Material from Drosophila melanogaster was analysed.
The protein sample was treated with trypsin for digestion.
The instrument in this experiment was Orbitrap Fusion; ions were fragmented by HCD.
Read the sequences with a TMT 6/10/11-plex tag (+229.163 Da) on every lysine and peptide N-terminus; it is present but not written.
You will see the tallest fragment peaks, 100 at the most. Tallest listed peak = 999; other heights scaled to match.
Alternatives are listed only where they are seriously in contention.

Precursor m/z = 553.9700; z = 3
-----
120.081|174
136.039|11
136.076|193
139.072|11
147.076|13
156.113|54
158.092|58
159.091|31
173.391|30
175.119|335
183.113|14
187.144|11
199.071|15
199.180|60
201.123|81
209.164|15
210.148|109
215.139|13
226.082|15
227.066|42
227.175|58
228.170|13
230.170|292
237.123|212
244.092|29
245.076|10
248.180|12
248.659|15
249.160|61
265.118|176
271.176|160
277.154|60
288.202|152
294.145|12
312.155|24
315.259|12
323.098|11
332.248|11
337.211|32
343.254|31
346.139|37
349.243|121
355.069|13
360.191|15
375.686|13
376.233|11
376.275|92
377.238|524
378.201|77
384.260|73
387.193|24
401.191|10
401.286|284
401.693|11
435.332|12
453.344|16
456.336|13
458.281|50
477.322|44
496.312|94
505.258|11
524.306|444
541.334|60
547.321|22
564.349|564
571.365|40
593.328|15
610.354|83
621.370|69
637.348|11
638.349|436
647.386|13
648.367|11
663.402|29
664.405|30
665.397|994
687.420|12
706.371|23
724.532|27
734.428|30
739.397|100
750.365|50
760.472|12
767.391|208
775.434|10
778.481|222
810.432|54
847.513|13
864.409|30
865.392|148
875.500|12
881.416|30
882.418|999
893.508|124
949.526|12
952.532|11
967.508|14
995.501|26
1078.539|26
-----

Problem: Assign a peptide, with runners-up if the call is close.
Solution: FFNEDITYLLR
Probability: 99%

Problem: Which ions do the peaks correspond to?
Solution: 175.119 = y1 +R, 288.202 = y2 +L, 401.286 = y3 +L, 564.349 = y4 +Y, 665.397 = y5 +T, 778.481 = y6 +I, 893.508 = y7 +D, 377.238 = b1 +F, 524.306 = b2 +F, 638.349 = b3 +N, 767.391 = b4 +E, 882.418 = b5 +D, 995.501 = b6 +I, 158.092 = y1-NH3, 271.176 = y2-NH3, 384.260 = y3-NH3, 547.321 = y4-NH3, 647.386 = y5-H2O, 648.367 = y5-NH3, 760.472 = y6-H2O, 875.500 = y7-H2O, 750.365 = b4-NH3, 864.409 = b5-H2O, 865.392 = b5-NH3, 1078.539 = b7-H2O, 349.243 = a1, 496.312 = a2, 610.354 = a3, 739.397 = a4, 967.508 = a6, 187.144 = IT-CO internal, 199.180 = LL-CO internal, 215.139 = IT internal, 226.082 = NE-H2O internal, 227.066 = ED-H2O internal, 227.175 = LL internal, 237.123 = TY-CO internal, 244.092 = NE internal, 245.076 = ED internal, 249.160 = YL-CO internal, 265.118 = TY internal, 277.154 = YL internal, 360.191 = ITY-H2O internal, 378.201 = ITY internal, 120.081 = Imm-F, 136.076 = Imm-Y, 230.170 = intact tag

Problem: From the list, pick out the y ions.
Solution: y1, y2, y3, y4, y5, y6 and y7.

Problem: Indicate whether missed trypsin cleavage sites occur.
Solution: No.

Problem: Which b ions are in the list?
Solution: b1, b2, b3, b4, b5 and b6.